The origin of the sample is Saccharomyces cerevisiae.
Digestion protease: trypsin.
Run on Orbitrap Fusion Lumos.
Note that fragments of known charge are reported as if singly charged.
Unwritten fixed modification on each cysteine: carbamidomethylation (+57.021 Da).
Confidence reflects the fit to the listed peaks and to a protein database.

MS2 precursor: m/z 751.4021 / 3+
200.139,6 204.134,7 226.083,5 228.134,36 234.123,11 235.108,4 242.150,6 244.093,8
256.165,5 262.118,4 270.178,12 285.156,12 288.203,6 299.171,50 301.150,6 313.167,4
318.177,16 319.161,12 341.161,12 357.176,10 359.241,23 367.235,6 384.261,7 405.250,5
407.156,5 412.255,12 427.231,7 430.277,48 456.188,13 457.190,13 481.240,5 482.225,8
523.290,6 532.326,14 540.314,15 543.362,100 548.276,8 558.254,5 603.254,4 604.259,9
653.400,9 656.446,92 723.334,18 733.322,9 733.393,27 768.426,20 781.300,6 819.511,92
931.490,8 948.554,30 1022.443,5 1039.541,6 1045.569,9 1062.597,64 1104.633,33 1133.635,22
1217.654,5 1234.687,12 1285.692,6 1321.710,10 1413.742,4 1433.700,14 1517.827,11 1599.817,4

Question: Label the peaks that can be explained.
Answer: 288.203 y2, 359.241 y3, 430.277 y4, 543.362 y5, 656.446 y6, 819.511 y7, 948.554 y8, 1062.597 y9, 1133.635 y10, 1234.687 y11, 1321.710 y12, 1599.817 y14, 228.134 b2, 299.171 b3, 412.255 b4, 540.314 b5, 653.400 b6, 768.426 b7, 931.490 b8, 1433.700 b13, 1045.569 y9-17, 1217.654 y11-17, 523.290 b5-17, 200.139 a2, 384.261 a4, 226.083 int(NE-18), 242.150 int(IQ), 244.093 int(NE), 256.165 int(IAA), 357.176 int(QLD), 407.156 int(NEY), 427.231 int(NAIQ)

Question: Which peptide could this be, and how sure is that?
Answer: {"INAIQLDYSTANEYIIAAIR": "firm, 99%"}

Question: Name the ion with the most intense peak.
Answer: What appears at m/z 543.362 is y5, namely the last 5 residues (IAAIR), charge 1+.

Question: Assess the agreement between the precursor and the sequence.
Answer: We calculate m/z 751.4022, so the error is -0.2 ppm.

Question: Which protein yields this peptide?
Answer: 26S proteasome regulatory subunit RPN3 (RPN3, P40016), residues 279 to 298.